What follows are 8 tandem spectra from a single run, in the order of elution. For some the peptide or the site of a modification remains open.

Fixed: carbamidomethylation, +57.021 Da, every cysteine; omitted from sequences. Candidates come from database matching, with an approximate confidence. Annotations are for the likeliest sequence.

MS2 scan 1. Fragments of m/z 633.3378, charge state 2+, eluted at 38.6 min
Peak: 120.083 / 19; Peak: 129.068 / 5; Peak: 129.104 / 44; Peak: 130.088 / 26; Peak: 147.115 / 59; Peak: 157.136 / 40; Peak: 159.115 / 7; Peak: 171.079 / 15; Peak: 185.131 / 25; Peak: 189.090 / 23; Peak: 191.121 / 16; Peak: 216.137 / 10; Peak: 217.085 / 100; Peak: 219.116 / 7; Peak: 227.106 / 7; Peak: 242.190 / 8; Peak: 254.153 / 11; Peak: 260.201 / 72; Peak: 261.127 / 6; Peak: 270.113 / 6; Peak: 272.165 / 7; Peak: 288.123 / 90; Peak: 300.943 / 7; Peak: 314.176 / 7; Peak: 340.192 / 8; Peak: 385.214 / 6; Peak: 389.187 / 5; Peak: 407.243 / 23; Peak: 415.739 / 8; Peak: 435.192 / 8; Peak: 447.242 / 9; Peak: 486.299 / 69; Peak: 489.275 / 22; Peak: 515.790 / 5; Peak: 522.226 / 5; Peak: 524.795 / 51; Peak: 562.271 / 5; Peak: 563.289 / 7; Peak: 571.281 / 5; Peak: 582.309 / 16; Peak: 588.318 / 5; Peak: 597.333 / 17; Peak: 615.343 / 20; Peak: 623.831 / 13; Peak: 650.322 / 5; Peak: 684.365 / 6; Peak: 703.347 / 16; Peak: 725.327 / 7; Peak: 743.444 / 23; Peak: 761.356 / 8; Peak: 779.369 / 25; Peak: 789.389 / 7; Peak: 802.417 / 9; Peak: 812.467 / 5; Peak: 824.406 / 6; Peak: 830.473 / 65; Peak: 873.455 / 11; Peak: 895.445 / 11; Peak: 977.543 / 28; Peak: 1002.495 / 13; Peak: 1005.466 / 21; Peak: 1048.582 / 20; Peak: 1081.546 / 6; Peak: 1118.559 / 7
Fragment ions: y1-H2O = 129.104, y1-NH3 = 130.088, y1 = 147.115, a2 = 157.136, b2 = 185.131, b3-H2O = 254.153, b3 = 272.165, y3 = 447.242, y4 = 562.271, b8-NH3 = 802.417, y6 = 824.406, y7 = 895.445, y9 = 1081.546
Match: ALSVAVYN(deam)HYK
ID confidence: 99%

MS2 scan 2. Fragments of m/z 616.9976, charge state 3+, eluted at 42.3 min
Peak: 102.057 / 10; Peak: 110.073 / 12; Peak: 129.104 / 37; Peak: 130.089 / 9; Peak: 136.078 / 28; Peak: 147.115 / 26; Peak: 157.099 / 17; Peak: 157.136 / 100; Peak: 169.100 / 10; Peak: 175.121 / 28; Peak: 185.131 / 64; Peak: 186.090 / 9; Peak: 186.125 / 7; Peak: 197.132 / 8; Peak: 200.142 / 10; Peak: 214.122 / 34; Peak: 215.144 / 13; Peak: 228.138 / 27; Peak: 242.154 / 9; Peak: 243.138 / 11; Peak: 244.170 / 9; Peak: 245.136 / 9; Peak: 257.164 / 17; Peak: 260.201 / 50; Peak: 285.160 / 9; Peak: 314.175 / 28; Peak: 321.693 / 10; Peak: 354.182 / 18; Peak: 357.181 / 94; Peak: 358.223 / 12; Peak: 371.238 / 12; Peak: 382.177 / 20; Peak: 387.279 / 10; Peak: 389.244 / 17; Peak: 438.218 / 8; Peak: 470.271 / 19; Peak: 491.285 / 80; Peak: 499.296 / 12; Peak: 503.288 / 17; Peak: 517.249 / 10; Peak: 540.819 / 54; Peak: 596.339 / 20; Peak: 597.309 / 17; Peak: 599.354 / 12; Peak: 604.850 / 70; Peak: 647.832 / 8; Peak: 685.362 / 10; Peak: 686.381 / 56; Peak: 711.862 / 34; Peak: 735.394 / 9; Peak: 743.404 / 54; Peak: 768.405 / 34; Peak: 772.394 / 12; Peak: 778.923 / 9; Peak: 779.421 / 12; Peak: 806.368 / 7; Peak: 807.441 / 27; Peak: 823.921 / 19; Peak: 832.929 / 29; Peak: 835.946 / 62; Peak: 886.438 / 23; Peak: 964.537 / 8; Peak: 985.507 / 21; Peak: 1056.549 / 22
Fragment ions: imm. E = 102.057, imm. H = 110.073, y1-H2O = 129.104, y1-NH3 = 130.089, y1 = 147.115, a2 = 157.136, b2 = 185.131, LGA internal = 242.154, AVN internal = 285.160, b3 = 314.175, y5 = 499.296, y12++ = 597.309, y13++ = 647.832, y7 = 685.362, y15++ = 711.862, y16++ = 768.405, y8 = 772.394, y17-H2O++ = 823.921, y17++ = 832.929, y9 = 886.438, y10 = 985.507, y11 = 1056.549
Match: ALELGATHAVNSGEVD(-h2o)GVK
ID confidence: 80%

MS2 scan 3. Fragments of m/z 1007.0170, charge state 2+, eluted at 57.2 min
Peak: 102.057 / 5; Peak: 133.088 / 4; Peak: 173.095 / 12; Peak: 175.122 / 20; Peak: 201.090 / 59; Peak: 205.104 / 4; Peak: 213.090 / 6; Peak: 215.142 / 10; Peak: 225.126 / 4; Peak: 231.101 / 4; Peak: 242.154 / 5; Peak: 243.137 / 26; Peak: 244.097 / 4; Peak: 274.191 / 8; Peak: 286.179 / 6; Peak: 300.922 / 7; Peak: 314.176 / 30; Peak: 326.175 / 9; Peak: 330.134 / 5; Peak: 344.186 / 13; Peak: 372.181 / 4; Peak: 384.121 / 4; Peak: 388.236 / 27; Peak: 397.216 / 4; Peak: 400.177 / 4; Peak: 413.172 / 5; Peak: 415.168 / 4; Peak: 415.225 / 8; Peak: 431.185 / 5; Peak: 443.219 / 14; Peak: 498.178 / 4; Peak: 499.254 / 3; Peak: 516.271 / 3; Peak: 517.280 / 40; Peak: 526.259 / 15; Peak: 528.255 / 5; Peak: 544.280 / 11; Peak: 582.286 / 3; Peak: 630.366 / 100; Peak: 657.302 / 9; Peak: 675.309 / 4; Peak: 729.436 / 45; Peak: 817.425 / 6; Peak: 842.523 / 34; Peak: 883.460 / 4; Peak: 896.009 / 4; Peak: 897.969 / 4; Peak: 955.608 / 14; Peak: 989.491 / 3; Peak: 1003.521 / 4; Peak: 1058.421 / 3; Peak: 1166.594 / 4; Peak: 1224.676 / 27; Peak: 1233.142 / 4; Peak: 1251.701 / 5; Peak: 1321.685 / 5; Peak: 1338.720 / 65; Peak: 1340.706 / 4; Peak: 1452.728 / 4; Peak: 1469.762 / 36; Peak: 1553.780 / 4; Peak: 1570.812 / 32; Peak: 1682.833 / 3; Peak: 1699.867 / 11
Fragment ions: imm. E = 102.057, a2 = 173.095, y1 = 175.122, b2 = 201.090, ET-H2O internal = 213.090, EI-CO internal = 215.142, EI-H2O internal = 225.126, ET internal = 231.101, EI internal = 243.137, EN internal = 244.097, y2 = 274.191, a3 = 286.179, b3 = 314.176, IET-H2O internal = 326.175, IET internal = 344.186, EIE internal = 372.181, ND(-h2o)GD internal = 384.121, y3 = 388.236, a4 = 415.225, b4 = 443.219, y4 = 517.280, b5-H2O = 526.259, y5 = 630.366, b6-H2O = 657.302, b6 = 675.309, y6 = 729.436, y7 = 842.523, y16-H2O++ = 897.969, y8 = 955.608, b10 = 1058.421, y11 = 1224.676, y12-NH3 = 1321.685, y12 = 1338.720, y13-NH3 = 1452.728, y13 = 1469.762, y14-NH3 = 1553.780, y14 = 1570.812, y15-NH3 = 1682.833, y15 = 1699.867
Match: AEIETMND(-h2o)GDILVLENVR
ID confidence: 45%
Alternatives: AEIETMNDGD(-h2o)ILVLENVR (45%)
Same sequence; the site is what is uncertain.

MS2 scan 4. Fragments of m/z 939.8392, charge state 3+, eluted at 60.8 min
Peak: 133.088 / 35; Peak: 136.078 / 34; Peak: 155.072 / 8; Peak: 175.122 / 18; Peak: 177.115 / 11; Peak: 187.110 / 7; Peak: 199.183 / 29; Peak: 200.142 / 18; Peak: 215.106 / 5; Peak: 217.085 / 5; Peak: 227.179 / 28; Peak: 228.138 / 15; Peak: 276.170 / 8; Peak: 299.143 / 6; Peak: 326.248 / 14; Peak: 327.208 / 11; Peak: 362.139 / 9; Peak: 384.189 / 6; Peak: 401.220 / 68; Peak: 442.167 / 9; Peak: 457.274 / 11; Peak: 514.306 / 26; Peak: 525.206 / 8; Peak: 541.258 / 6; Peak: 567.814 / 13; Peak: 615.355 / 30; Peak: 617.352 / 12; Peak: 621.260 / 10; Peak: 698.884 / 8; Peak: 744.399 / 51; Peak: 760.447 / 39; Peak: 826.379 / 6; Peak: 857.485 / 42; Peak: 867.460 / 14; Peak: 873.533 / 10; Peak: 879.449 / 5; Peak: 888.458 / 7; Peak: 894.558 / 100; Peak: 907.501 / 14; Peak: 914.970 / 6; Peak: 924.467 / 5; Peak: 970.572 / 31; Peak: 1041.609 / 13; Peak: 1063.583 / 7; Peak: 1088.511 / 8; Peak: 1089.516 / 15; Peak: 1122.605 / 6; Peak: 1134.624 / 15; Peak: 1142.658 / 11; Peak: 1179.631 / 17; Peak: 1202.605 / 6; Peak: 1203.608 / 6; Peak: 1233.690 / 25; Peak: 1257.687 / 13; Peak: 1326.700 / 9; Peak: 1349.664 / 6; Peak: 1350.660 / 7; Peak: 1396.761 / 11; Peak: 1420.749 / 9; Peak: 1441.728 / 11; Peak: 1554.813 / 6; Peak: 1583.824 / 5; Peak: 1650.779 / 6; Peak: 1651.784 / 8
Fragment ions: imm. Y = 136.078, y1 = 175.122, LL-CO internal = 199.183, a2 = 200.142, DT internal = 217.085, LL internal = 227.179, b2 = 228.138, b3 = 327.208, y3-NH3 = 384.189, y3 = 401.220, YYD internal = 442.167, LLET internal = 457.274, y4 = 514.306, b11++ = 567.814, y5 = 615.355, b12++ = 617.352, b13++ = 698.884, y6 = 744.399, y7 = 857.485, b8 = 867.460, b16-H2O++ = 879.449, b16++ = 888.458, b17-H2O++ = 914.970, y8 = 970.572, y9 = 1041.609, b10 = 1063.583, b11 = 1134.624, y10 = 1142.658, b12 = 1233.690, y11 = 1257.687, b13 = 1396.761, y12 = 1420.749, y13 = 1583.824
Match: NLVGAFHQPVAVYYDTALLETLPER picked at isotope +1
ID confidence: 99%

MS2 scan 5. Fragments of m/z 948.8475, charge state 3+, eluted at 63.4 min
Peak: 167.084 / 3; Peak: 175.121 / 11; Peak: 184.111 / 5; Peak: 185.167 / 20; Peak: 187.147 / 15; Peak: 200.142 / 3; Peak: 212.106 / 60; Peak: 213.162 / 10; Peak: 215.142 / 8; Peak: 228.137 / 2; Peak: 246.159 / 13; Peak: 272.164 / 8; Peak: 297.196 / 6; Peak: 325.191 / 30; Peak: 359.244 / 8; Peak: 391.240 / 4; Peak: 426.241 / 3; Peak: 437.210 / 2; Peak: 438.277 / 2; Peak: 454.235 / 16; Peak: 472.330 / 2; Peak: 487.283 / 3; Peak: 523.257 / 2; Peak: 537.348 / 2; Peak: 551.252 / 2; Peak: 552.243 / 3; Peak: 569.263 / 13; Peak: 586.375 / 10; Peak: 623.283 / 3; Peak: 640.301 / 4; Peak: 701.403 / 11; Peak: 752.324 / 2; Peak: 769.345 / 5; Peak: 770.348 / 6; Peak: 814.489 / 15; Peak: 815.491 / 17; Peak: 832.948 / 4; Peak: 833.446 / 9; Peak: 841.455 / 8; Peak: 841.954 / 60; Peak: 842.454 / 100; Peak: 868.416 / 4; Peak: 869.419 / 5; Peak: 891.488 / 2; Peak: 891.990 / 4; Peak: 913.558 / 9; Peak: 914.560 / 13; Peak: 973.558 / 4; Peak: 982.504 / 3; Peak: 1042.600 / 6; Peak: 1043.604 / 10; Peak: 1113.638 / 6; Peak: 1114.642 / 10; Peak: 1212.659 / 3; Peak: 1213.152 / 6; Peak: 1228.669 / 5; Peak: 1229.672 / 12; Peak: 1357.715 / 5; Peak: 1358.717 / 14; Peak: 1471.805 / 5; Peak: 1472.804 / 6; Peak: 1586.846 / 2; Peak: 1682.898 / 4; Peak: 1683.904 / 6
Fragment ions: no assignments
Match: unidentified

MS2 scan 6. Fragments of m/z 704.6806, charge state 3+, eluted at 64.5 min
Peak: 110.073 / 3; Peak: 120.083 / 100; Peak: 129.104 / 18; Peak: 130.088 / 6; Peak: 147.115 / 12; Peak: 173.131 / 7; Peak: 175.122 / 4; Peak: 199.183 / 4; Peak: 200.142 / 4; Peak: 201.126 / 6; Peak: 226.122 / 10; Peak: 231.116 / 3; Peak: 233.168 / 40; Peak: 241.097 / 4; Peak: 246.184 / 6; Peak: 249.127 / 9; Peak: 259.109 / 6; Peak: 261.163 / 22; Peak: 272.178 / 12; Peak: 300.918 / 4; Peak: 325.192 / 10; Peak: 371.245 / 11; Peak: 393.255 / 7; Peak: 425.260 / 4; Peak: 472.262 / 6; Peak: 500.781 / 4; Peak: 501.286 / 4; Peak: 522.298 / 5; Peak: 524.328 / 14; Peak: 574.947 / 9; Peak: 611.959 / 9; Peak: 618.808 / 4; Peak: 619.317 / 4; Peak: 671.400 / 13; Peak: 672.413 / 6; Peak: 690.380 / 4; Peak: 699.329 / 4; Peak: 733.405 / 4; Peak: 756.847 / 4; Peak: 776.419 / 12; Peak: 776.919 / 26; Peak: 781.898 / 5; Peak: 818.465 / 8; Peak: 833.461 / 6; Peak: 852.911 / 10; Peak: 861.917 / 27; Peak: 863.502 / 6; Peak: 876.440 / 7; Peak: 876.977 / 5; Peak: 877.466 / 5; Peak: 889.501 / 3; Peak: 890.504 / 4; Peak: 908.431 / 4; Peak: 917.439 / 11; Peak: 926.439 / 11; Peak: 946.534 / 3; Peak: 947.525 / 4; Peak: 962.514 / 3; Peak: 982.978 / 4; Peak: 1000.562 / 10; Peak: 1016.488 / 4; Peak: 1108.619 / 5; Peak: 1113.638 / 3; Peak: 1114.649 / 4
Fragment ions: imm. F = 120.083, y1 = 175.122, a2 = 233.168, b2 = 261.163, y2 = 272.178, y3 = 371.245, y16+++ = 574.947, y13++ = 699.329, y14++ = 756.847, y16-H2O++ = 852.911, y16++ = 861.917, y8 = 876.440, y17-H2O++ = 917.439, y17++ = 926.439, y18++ = 982.978
Match: FLEPIDVVVADGFGEDVPR + a calcium ion in place of two protons (+37.947 Da) (site open)
ID confidence: 40%

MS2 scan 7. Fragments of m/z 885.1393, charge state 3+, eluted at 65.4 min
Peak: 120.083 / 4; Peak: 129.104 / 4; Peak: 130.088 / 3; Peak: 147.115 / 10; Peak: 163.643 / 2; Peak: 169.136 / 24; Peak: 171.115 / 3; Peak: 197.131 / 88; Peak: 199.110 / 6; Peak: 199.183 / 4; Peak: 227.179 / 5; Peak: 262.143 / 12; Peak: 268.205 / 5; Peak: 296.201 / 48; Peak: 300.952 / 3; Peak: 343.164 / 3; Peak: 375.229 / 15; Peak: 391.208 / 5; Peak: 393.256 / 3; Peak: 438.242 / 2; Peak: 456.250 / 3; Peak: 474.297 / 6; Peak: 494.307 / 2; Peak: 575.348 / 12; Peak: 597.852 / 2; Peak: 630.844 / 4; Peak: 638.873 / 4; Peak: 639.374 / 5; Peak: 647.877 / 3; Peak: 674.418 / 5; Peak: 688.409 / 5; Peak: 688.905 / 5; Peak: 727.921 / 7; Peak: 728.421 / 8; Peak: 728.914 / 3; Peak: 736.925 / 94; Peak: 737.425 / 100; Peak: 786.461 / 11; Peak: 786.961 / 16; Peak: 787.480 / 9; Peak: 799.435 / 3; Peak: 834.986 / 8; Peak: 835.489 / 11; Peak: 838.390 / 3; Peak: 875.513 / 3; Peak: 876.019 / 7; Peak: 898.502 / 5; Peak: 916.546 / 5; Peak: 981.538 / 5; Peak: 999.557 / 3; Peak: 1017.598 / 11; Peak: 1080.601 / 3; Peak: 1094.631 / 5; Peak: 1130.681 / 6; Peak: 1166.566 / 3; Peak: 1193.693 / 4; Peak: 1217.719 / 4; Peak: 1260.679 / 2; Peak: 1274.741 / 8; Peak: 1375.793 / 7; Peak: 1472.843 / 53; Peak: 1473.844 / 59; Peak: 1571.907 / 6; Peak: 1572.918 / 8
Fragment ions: no assignments
Match: no peptide assigned

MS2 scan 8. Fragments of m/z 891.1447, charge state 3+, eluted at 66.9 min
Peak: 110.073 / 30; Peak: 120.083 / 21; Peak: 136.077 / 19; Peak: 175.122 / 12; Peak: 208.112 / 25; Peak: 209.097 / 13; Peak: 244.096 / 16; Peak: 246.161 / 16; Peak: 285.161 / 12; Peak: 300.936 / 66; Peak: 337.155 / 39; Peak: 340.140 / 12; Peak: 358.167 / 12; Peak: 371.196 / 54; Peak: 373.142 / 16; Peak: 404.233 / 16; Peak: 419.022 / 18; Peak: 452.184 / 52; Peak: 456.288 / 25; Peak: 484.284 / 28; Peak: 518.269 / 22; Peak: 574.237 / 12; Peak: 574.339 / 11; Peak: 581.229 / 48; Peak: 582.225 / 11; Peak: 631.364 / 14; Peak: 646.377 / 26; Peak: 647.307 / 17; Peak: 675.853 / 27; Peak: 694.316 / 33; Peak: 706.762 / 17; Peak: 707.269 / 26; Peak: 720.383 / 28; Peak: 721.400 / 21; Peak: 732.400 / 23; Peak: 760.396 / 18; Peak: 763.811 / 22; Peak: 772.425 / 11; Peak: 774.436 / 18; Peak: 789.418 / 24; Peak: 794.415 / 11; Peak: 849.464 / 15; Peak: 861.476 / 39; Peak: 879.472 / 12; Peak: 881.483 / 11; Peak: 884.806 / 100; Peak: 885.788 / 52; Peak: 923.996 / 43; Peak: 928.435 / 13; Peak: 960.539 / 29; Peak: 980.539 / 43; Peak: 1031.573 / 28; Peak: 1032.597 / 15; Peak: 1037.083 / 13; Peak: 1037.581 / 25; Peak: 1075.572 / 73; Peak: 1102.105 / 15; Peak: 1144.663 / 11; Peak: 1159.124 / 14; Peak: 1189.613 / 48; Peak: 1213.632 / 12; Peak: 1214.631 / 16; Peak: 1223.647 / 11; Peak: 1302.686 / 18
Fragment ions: imm. H = 110.073, imm. F = 120.083, y1 = 175.122, b2-H2O = 208.112, b2-NH3 = 209.097, QD internal = 244.096, y2 = 246.161, b3-NH3 = 337.155, DEL internal = 358.167, QDE internal = 373.142, y4 = 404.233, b4-NH3 = 452.184, y6 = 574.339, b5-NH3 = 581.229, b11-H2O++ = 675.853, b6-NH3 = 694.316, y13++ = 720.383, y7 = 721.400, b12-H2O++ = 732.400, b13-H2O++ = 789.418, y8 = 849.464, prec-H2O+++ = 884.806, y16++ = 923.996, y17++ = 980.539, y18++ = 1037.083, y18++ isotope = 1037.581, y10 = 1075.572, y20++ = 1159.124, y11 = 1189.613, b10-H2O = 1213.632, b10-NH3 = 1214.631, y12 = 1302.686
Match: QPQDELLFLFHLNPEQFAVGTAR picked at isotope +1
ID confidence: 80%
Alternatives: Q(deam)PQDELLFLFHLNPEQFAVGTAR (15%)
The 1 Da shift has two readings: isotope or deamidation.

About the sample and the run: Sample details: material: bacterial cells; medium: meat simulation medium; time: exponential growth phase. Proteolysis: trypsin. Which instrument and fragmentation? Q Exactive HF-X and HCD.